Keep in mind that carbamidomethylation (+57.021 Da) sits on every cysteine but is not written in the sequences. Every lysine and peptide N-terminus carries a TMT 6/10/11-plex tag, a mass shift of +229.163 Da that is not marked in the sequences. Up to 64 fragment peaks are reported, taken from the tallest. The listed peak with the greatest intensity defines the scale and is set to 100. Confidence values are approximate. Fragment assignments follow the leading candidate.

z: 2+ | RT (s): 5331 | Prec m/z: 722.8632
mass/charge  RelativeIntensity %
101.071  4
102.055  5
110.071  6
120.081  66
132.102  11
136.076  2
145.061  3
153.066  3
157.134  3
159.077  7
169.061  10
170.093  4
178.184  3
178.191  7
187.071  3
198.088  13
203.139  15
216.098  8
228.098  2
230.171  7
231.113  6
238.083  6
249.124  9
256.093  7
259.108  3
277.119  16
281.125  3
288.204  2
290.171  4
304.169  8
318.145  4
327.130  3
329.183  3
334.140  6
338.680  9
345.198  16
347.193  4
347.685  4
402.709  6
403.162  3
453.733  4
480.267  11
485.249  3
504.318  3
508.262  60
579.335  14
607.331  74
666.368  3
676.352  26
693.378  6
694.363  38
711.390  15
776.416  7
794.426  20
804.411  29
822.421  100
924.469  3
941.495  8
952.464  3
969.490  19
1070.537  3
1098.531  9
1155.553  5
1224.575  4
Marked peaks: 822.421 [b5], 607.331 [b3], 120.081 [imm F], 508.262 [b2], 694.363 [b4], 804.411 [b5-H2O], 676.352 [b4-H2O], 794.426 [a5], 969.490 [b6], 277.119 [FE internal], 345.198 [b1], 203.139 [y2], 579.335 [a3], 198.088 [SQ-H2O internal], 132.102 [y1], 480.267 [a2], 169.061 [EG-H2O internal], 249.124 [FE-CO internal], 1098.531 [b7], 941.495 [a6], 216.098 [SQ internal], 230.171 [intact tag], 159.077 [SA internal], 334.140 [FEG internal], 102.055 [imm E], 1155.553 [b8], 347.193 [y4], 101.071 [imm Q], 1224.575 [b9-H2O], 290.171 [y3], 329.183 [y4-H2O], 666.368 [a4], 259.108 [FE-H2O internal], 952.464 [b6-NH3], 187.071 [EG internal], 1070.537 [a7], 145.061 [GS internal], 136.076 [imm Y]
Candidate sequences:
  DYVSQFEGSAL | 0.99
Modifications: only the fixed ones; Elemental formula: C62[13C]4H98N13[15N]O22; Theoretical neutral mass: 1443.7085 Da; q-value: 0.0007; Taxon: Homo sapiens; Peptide ends: one end was not made by the enzyme; Residues the ladder does not order: none

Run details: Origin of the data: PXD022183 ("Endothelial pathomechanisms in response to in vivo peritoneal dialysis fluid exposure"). Source organism: Homo sapiens. The proteins had been digested by trypsin. Instrument: Q Exactive (fragmentation by HCD).